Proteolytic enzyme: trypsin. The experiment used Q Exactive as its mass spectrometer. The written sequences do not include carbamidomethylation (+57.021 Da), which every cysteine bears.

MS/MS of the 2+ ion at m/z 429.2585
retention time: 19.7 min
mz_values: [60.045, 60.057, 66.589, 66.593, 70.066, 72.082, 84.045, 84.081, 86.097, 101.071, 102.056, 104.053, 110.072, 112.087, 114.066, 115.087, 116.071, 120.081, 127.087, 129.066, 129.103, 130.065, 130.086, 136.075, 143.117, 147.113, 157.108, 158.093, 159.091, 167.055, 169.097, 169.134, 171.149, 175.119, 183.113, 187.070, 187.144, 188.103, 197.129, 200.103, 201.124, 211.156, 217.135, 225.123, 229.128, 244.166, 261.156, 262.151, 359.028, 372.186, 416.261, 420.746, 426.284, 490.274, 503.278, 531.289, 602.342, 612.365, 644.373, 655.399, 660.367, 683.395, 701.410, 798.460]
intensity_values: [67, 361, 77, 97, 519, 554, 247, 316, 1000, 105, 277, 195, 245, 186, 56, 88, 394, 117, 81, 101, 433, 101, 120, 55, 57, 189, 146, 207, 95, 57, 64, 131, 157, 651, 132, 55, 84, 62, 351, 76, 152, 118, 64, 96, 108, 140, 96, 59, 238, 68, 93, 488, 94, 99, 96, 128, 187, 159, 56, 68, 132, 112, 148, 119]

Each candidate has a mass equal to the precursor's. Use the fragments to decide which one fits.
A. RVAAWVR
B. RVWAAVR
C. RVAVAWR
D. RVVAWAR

Result: D, RVVAWAR. Per candidate, the matched b and y ions number 4 for A, 5 for B, 5 for C and 7 for D.

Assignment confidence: 0.99
Annotated peaks:
72.082,imm. V
112.087,imm. R-NH3
157.108,y1-H2O
158.093,y1-NH3
159.091,imm. W
175.119,y1
229.128,y2-NH3
420.746,parent-NH3²⁺
426.284,b4
503.278,y4
602.342,y5
612.365,b5
683.395,b6
701.410,y6